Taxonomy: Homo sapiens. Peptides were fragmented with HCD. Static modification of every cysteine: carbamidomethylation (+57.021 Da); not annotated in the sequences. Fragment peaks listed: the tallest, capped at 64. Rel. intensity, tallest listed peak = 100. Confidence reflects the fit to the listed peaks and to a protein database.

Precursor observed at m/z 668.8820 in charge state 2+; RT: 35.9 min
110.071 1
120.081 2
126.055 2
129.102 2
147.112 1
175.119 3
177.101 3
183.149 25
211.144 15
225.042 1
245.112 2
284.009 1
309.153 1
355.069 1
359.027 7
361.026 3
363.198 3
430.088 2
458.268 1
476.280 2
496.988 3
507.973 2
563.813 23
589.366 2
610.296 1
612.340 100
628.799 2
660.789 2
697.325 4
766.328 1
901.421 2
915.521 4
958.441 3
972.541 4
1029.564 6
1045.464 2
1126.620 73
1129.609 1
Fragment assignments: 175.119 y1, 363.198 y3, 476.280 y4, 589.366 y5, 915.521 y8, 458.268 y8++, 972.541 y9, 1029.564 y10, 1126.620 y11, 563.813 y11++, 612.340 y12++, 211.144 b2, 183.149 a2, 309.153 int(PPGG)
Best candidate: LPPGGPTQIISTR, 0.99
Modifications: none; Molecular formula: C59H101N17O18; Error: -1.2 ppm; Share of listed intensity explained: 83%; Species: Homo sapiens; Neutral mass: 1335.749 Da